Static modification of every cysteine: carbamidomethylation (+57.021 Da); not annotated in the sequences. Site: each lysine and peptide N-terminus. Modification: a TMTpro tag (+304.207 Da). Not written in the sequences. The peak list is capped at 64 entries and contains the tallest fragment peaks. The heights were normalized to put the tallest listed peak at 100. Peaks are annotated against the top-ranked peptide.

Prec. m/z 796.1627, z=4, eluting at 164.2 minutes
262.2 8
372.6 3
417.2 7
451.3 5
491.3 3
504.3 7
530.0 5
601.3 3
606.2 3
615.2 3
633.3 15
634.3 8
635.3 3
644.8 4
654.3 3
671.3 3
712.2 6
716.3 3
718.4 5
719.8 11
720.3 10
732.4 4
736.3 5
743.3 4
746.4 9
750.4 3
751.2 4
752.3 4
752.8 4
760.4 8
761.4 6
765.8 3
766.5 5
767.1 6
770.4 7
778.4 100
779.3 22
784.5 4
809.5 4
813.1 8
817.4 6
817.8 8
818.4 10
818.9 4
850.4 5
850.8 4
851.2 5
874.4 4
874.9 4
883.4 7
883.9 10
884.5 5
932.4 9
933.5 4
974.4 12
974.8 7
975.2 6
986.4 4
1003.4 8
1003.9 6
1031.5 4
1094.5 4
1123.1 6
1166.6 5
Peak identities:
262.2 → y2 +SR
504.3 → y4 +EL
633.3 → y5 +E
746.4 → y6 +L
817.4 → y7 +A
932.4 → y8 +D
1031.5 → y9 +V
491.3 → b2 +SV
719.8 → b12++
770.4 → b13++ +T
883.9 → b15++ +LI
615.2 → y5-H2O
817.8 → b14-H2O++
634.3 → y5 13C
933.5 → y8 13C
Likeliest peptide: SVTTSASGSENLTLIQQEVDALEELSR
Posterior probability: 99%
Modified residues: only the fixed ones
Molecular formula: C127[13C]7H226N34[15N]2O52
Monoisotopic mass: 3180.6322 Da
Intensity explained: 24%
Bond coverage: 11 of 26
Observed mass: 3180.622 Da
Order not fixed by the main ion series: S1-V2, T3-L12, Q16-E18, E24-L25, S26-R27

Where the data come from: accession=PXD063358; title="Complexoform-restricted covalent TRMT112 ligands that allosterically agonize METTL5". Species: Homo sapiens. The sample: strain: Ramos; material: cells; extract: streptavidin enrichment of probe-labelled proteins (protein-directed ABPP); method: TMT multiplex, MS3, Orbitrap; multiplexed conditions: DMSO or competitors FWG-1A, FWG-1B, FWG-2A, FWG-2B (50 µM, 3 h) followed by alkyne probes FWG-3A, FWG-3B, FWG-4A, FWG-4B (10 µM, 1 h); fraction: 05. Enzymatic digestion was performed using trypsin. Acquired with CID fragmentation. Fragment masses are of low resolution, good to about 0.5 m/z.